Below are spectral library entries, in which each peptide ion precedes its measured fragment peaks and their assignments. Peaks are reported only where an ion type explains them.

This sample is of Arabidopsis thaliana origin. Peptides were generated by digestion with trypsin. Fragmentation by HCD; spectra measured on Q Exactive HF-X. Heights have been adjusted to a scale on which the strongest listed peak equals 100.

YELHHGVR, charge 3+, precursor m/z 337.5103
102.055 6 immonium E
110.071 100 immonium H
112.087 7 immonium R-NH3
136.075 82 immonium Y
157.108 4 y1-H2O
158.092 14 y1-NH3
175.118 67 y1
234.637 10 y4(2+)
247.129 3 int HH-CO
251.149 7 int LH
265.117 6 a2
275.124 11 int HH
331.207 17 y3
415.223 5 y7-H2O(2+)
468.266 28 y4
605.325 5 y5
Posterior probability: 98%